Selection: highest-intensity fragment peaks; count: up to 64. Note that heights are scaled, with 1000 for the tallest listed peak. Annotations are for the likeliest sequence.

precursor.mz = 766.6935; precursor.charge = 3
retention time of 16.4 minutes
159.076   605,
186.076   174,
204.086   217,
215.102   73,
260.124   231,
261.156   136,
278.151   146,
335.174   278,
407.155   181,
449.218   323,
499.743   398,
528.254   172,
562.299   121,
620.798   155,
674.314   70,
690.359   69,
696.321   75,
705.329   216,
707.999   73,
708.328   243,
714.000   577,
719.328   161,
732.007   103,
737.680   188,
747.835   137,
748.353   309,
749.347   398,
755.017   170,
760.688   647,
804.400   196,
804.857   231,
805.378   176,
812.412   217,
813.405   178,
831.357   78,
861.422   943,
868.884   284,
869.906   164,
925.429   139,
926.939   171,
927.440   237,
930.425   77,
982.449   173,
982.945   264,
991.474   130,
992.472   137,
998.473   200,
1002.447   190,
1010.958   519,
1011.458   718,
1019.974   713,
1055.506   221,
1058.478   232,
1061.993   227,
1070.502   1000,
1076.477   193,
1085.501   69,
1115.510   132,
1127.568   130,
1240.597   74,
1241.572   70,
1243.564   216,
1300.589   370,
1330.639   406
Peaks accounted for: 159.076 [b2], 260.124 [b3], 278.151 [y2], 335.174 [y3], 449.218 [y4], 499.743 [y9^2], 528.254 [y10^2], 562.299 [y5], 620.798 [y12^2], 690.359 [y6], 714.000 [y20^3], 719.328 [b14^2], 737.680 [y21^3], 747.835 [b15^2], 760.688 [p-18^3], 804.400 [y7], 804.857 [b16^2], 812.412 [y15^2], 831.357 [b8], 861.422 [y8], 868.884 [b17^2], 925.429 [b18^2], 926.939 [y17^2], 927.440 [y17^2 M+1], 930.425 [b9], 982.449 [b19^2], 982.945 [y18-17^2], 991.474 [y18^2], 998.473 [y9], 1002.447 [b20-17^2], 1010.958 [b20^2], 1011.458 [y19-17^2], 1019.974 [y19^2], 1055.506 [y10], 1058.478 [b10], 1061.993 [y20-17^2], 1070.502 [y20^2], 1076.477 [b21^2], 1115.510 [b11], 1240.597 [y12], 1243.564 [b12], 1300.589 [b13]
Proposed peptides:
- SATGENDRVQGQGHGNQINGMK	confident
Molecular formula: C90H148N34O35S | Calculated monoisotopic mass: 2297.0567 Da | Precursor mass error: +0.9 ppm | Intensity explained: 77% | Cleavages seen: 20 of 21

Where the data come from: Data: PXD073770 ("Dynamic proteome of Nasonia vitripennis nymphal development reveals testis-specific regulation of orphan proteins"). Derived from Nasonia vitripennis. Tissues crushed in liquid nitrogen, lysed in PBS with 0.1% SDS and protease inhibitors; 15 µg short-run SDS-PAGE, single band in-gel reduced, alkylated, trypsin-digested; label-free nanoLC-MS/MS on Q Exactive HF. Digest: trypsin. Instrument for these spectra: Q Exactive HF.